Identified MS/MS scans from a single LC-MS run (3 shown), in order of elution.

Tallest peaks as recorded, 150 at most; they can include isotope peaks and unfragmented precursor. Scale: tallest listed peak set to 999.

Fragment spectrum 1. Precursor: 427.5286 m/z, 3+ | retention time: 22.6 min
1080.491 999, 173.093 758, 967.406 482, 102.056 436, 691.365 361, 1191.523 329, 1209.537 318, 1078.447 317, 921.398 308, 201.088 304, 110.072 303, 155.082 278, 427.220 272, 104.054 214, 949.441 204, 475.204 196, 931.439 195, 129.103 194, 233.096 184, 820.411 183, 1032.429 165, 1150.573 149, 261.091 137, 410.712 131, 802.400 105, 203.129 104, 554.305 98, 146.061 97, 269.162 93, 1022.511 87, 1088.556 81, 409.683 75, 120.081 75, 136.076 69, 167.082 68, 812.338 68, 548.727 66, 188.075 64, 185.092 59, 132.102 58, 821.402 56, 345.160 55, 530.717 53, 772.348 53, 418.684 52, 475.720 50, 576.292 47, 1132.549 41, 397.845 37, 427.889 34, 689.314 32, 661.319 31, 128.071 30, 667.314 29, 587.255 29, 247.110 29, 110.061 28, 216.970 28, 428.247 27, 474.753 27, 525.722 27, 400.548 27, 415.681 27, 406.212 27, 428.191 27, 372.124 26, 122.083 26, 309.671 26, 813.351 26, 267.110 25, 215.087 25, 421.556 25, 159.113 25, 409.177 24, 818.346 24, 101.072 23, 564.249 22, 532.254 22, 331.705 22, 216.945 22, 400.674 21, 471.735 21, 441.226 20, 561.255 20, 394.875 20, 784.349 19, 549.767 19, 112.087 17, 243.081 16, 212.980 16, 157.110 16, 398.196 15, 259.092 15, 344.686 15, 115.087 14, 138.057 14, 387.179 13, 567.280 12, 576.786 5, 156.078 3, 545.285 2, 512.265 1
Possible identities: {"AEMEEHREHI": "99%"}
Bonds covered: 8 of 9 | Protein's organism: Homo sapiens | Observed mass: 1279.564 Da | Order not shown by the fragments: R7-E8
Explained peaks:
132.10  y1
269.16  y2
554.31  y4
691.37  y5
820.41  y6
410.71  y6^2
949.44  y7
1080.49  y8
1209.54  y9
201.09  b2
802.40  y6-18
931.44  y7-18
1191.52  y9-18
173.09  a2
233.10  EM-28 internal
243.08  EM-18 internal
259.09  EE internal
261.09  EM internal
267.11  EH internal
102.06  imm E
104.05  imm M
110.07  imm H
112.09  imm R-17

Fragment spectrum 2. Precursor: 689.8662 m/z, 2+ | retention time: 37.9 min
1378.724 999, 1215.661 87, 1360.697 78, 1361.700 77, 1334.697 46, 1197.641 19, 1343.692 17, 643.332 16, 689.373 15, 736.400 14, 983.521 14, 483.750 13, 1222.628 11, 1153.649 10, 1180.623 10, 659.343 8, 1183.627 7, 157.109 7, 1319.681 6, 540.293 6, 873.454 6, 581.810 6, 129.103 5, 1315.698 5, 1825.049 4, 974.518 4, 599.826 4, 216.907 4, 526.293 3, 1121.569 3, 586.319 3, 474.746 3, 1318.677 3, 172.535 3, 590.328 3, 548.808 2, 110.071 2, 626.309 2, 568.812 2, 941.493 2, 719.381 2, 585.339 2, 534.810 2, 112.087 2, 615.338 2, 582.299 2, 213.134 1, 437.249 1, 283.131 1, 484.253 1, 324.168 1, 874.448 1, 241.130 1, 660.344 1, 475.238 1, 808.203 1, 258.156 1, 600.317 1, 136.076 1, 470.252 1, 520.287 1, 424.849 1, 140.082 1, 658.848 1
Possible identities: {"RTFTHPSRLTY": "90%"}
Bonds covered: 8 of 10 | Protein's organism: Homo sapiens | Observed mass: 1377.718 Da | Order not shown by the fragments: P6-R8
Explained peaks:
283.13  y2
736.40  y6
873.45  y7
974.52  y8
1121.57  y9
1222.63  y10
258.16  b2
643.33  b5
983.52  b8
548.81  b9^2
1197.64  b10
719.38  y6-17
241.13  b2-17
626.31  b5-17
483.75  b8-17^2
540.29  b9-17^2
1180.62  b10-17
590.33  b10-18^2
615.34  a5
1378.72  precursor
110.07  imm H
112.09  imm R-17
136.08  imm Y
484.25  b8-17^2 13C

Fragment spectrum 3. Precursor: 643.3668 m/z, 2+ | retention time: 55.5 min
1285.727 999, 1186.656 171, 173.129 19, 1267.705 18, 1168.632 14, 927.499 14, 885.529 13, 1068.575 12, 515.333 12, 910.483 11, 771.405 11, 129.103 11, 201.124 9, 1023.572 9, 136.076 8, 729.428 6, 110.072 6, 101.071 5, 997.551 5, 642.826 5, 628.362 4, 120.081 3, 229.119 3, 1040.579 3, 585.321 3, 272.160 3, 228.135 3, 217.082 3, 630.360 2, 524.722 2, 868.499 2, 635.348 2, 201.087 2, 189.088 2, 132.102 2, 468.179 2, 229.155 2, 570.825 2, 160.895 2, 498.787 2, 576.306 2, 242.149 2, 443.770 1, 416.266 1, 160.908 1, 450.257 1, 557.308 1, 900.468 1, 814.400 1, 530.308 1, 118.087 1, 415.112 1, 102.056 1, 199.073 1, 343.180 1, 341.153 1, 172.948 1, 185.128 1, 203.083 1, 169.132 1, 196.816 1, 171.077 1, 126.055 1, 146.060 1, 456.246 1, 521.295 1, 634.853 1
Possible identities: {"SLAERVDRLQV": "90%"}
Bonds covered: 9 of 10 | Protein's organism: Homo sapiens | Observed mass: 1284.719 Da | Order not shown by the fragments: S1-L2
Explained peaks:
118.09  y1
515.33  y4
630.36  y5
729.43  y6
885.53  y7
201.12  b2
272.16  b3
557.31  b5
771.41  b7
927.50  b8
1040.58  b9
1168.63  b10
228.14  y2-18
229.12  y2-17
868.50  y7-17
997.55  y8-17
498.79  y8-18^2
1068.58  y9-17
910.48  b8-17
1023.57  b9-17
576.31  b10-17^2
173.13  a2
634.85  precursor-17^2
1285.73  precursor
101.07  imm Q
102.06  imm E

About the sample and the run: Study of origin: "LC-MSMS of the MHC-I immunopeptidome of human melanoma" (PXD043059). The origin of the sample is Homo sapiens. Conditions of this sample: extract: MHC class I immunoprecipitated peptides. These are peptides measured without any protease digest. The experiment used orbitrap as its mass spectrometer.